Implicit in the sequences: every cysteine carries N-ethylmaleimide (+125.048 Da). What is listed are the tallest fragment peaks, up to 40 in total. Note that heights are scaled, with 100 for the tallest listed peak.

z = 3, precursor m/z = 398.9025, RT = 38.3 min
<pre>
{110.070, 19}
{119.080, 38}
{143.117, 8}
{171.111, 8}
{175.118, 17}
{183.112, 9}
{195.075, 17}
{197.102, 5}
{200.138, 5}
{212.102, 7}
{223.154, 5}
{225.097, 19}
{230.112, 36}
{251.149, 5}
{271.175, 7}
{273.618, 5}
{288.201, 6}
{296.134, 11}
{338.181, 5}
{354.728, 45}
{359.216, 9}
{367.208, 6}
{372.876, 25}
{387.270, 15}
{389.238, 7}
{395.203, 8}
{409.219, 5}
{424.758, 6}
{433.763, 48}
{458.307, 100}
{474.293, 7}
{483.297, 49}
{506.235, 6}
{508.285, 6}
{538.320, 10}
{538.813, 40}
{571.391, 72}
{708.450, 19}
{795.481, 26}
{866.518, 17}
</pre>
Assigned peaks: 175.12 y1 +R, 288.20 y2 +L, 387.27 y3 +V, 458.31 y4 +A, 571.39 y5 +I, 708.45 y6 +H, 354.73 y6 2+, 795.48 y7 +S, 866.52 y8 +A, 433.76 y8 2+, 483.30 y9 2+ +V, 230.11 b2 +TQ, 271.18 y2-NH3, 389.24 y7-H2O 2+, 424.76 y8-H2O 2+, 474.29 y9-H2O 2+, 538.32 y10-H2O 2+, 538.81 y10-NH3 2+, 212.10 b2-H2O, 143.12 internal-VA-CO, 171.11 internal-VA, 197.10 internal-SH-CO, 223.15 internal-HI-CO, 225.10 internal-SH, 251.15 internal-HI, 296.13 internal-ASH, 338.18 internal-SHI, 395.20 internal-VASH, 409.22 internal-ASHI, 110.07 immonium H
Ranked matches:
  TQVASHIAVLR | confident
Modified residues: none | Error: -2.0 ppm | Backbone bonds with an ion: 9 of 10 | Stretches of unproven order: T1-Q2

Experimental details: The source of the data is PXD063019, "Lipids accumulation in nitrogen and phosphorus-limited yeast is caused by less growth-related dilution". Organisms in this study: Yarrowia lipolytica and Rhodotorula toruloides. Recorded for this sample: strain: IFO0880; material: cells; method: label-free data-dependent acquisition, Orbitrap Fusion Lumos. Digested with trypsin. The experiment used HCD for fragmentation.